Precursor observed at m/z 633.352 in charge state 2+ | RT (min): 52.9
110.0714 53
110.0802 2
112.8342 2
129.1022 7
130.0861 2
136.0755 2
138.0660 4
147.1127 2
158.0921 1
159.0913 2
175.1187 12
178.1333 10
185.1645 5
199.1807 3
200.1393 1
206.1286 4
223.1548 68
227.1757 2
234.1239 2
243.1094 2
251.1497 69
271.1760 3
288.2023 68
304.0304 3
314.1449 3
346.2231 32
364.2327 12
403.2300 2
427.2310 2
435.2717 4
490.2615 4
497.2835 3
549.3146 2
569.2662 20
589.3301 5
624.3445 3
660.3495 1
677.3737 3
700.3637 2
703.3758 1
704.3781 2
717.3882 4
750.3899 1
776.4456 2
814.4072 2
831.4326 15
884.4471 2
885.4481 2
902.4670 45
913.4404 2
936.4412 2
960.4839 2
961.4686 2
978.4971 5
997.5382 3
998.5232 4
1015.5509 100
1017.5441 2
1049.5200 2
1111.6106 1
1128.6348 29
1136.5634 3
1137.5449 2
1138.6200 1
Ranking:
1. HLIANQVSDLR, 99%
Modifications: none
Formula: C54H92N18O17
Calculated mass: 1264.6888 Da
Matched intensity: 86%
Cleavages seen: 10 of 10
Source protein: histidine kinase (HCBAA847_1129, A0AAI8QG76)
Residues: 37-47
Peaks accounted for: 110.07 immonium H, 158.09 y1-NH3+, 175.12 y1+, 199.18 int LI-CO, 223.15 a2+, 227.18 int LI, 243.11 int NQ, 251.15 b2+, 271.18 y2-NH3+, 288.20 y2+, 314.14 int ANQ, 346.22 b3-H2O+, 364.23 b3+, 403.23 y3+, 427.23 int IANQ, 435.27 b4+, 490.26 y4+, 549.31 b5+, 589.33 y5+, 624.34 parent-H2O++, 660.35 b6-NH3+, 677.37 b6+, 700.36 y6-NH3+, 717.39 y6+, 776.45 b7+, 814.41 y7-NH3+, 831.43 y7+, 885.45 y8-NH3+, 902.47 y8+, 960.48 b9-H2O+, 961.47 b9-NH3+, 978.50 b9+, 997.54 y9-H2O+, 998.52 y9-NH3+, 1015.55 y9+, 1111.61 y10-NH3+, 1128.63 y10+

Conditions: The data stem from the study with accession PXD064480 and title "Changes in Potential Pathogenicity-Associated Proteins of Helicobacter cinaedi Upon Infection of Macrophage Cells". Species of origin: Helicobacter cinaedi CCUG 18818 = ATCC BAA-847. The sample: strain: ATCC BAA-847. Cleavage enzyme: trypsin. Mass spectrometer: Q Exactive HF.